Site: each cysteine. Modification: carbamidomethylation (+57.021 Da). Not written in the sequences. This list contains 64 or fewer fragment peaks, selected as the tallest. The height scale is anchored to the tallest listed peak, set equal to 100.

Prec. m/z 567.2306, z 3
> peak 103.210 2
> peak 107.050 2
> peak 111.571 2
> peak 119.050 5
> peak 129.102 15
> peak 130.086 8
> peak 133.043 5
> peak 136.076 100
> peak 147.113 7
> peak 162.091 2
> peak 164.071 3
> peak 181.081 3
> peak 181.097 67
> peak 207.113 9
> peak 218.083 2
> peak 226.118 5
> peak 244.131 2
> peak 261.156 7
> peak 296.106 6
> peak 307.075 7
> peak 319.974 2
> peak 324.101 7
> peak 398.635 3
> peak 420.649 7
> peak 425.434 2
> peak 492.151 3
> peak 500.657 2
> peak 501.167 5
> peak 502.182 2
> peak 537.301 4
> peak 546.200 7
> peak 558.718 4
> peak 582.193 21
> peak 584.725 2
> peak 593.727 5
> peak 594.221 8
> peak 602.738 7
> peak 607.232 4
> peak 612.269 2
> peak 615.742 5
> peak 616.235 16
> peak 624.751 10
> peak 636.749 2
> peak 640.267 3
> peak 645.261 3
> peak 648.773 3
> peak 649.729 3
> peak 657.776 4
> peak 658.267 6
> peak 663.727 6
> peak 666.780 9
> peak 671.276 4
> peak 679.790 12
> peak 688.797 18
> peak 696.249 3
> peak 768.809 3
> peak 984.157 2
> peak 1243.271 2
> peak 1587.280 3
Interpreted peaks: 129.10 y1-H2O, 130.09 y1-NH3, 133.04 imm. C(cam), 136.08 imm. Y, 147.11 y1, 244.13 y2-NH3, 261.16 y2, 296.11 a2, 324.10 b2, 501.17 int. AD(+37.95)YL, 537.30 y4, 640.27 y11^2, 679.79 y12-H2O^2, 688.80 y12^2, 768.81 y13^2
Sequence: YCPTTCGVADYLNK with a calcium ion in place of two protons (+37.947 Da); the site is not settled (40%) / something else (60%)
Observed mass: 1698.670 Da

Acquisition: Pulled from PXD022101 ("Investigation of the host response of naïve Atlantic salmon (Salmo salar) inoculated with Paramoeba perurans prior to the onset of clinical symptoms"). The sample was obtained from Salmo salar. Conditions of this sample: material: blood serum. The peptides come from proteins digested with trypsin. The instrument was Q Exactive, and the fragmentation method was HCD.